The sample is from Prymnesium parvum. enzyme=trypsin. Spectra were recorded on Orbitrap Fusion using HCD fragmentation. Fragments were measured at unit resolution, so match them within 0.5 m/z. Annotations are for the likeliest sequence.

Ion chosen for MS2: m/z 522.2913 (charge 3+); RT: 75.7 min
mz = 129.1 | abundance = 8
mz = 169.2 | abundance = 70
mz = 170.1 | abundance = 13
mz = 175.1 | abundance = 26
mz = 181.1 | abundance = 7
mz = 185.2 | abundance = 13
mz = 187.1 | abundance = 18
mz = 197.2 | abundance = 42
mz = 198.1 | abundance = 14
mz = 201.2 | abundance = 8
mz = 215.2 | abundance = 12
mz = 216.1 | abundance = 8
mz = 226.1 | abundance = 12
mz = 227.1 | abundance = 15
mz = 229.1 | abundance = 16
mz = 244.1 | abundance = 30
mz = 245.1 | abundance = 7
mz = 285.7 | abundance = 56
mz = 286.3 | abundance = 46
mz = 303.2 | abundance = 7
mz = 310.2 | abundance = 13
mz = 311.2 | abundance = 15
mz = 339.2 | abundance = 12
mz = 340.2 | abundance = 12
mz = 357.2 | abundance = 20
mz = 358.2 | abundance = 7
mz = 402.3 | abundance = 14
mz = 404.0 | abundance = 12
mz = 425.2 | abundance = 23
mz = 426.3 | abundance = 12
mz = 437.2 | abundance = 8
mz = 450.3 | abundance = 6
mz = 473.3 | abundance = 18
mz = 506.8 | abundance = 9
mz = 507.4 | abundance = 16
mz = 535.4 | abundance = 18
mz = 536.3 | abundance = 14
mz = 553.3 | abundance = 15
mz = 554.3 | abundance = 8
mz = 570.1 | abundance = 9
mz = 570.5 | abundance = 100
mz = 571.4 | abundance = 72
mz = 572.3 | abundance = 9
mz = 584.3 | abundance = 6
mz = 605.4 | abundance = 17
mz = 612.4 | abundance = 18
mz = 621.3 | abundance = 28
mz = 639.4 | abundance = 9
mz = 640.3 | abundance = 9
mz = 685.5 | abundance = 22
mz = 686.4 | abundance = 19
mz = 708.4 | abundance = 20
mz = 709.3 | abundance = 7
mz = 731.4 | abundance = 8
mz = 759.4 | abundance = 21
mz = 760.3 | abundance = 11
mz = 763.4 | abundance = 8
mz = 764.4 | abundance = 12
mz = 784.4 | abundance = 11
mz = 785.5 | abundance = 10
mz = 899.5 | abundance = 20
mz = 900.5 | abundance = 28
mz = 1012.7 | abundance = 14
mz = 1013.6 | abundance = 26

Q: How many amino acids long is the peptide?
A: 14 amino acid residues.

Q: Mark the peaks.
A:
- 175.1: y1
- 303.2: y2
- 402.3: y3
- 473.3: y4
- 570.5: y5
- 285.7: y5^2+
- 685.5: y6
- 784.4: y7
- 899.5: y8
- 450.3: y8^2+
- 1012.7: y9
- 506.8: y9^2+
- 244.1: b2
- 357.2: b3
- 553.3: b5
- 226.1: b2-H2O
- 227.1: b2-NH3
- 339.2: b3-H2O
- 437.2: b4-NH3
- 535.4: b5-H2O
- 763.4: b7-H2O
- 358.2: b3 isotope

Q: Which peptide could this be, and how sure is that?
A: QDLPVIDVDPAVKR
Probability: 0.99
Other possibilities: nothing close

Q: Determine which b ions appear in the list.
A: b2, b3 and b5.

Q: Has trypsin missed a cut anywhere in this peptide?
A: 1 (after K13).